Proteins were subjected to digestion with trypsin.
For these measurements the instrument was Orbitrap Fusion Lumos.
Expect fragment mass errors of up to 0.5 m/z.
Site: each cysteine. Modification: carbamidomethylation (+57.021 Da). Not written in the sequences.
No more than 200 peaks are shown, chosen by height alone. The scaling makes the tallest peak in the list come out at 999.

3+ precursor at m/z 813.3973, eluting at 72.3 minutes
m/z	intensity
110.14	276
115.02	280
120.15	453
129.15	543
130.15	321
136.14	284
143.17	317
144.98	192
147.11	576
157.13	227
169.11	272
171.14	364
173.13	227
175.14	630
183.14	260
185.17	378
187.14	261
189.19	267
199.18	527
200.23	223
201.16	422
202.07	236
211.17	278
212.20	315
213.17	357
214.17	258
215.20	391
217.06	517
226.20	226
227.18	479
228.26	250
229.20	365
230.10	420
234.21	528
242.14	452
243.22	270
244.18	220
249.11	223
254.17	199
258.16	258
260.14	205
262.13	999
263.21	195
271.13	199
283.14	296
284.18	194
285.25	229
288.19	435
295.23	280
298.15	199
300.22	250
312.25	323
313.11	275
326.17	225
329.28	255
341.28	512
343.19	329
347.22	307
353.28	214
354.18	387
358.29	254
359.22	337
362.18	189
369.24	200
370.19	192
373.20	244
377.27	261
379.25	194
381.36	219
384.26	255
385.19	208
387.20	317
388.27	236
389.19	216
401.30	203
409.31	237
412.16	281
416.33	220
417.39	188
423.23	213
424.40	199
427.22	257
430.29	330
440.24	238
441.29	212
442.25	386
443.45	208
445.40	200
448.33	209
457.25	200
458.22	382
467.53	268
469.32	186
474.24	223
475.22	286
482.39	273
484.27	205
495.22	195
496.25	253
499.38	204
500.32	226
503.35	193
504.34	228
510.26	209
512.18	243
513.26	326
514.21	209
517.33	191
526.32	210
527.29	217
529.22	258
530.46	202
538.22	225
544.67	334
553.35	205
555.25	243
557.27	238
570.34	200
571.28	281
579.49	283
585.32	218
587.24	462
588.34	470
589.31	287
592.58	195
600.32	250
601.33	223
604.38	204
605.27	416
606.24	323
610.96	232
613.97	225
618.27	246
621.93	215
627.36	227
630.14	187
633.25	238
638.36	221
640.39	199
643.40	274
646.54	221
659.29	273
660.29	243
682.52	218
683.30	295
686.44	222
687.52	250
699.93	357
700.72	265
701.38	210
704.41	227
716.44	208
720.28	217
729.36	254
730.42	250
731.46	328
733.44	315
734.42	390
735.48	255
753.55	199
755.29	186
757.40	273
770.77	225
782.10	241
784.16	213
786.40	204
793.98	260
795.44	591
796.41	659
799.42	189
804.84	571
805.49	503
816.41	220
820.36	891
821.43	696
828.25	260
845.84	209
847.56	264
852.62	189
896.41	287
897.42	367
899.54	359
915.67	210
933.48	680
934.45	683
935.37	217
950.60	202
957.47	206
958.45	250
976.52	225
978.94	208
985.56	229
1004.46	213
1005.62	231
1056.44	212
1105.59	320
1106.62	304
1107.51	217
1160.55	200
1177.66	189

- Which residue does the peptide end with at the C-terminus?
  Lysine (K).

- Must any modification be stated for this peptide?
  No, none.

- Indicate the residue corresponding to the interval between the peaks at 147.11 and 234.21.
  Measured gap 87.10 versus residue mass 87.03: a match to serine (S).

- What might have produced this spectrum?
  AASEATSEVEVTSATALSEEQLSK (99%)

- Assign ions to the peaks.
  143.17: b2
147.11: y1
230.10: b3
234.21: y2
347.22: y3
359.22: b4
412.16: b5-18
475.22: y4
513.26: b6-18
588.34: b12^2
604.38: y5
618.27: b7
733.44: y6
753.55: b16^2
820.36: y7
933.48: y8
1004.46: y9
1056.44: b11-18
1105.59: y10

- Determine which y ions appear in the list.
  y1, y2, y3, y4, y5, y6, y7, y8, y9 and y10.

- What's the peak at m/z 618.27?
  The peak at m/z 618.27 is assigned to b7, which represents the first 7 residues (AASEATS), charge 1+.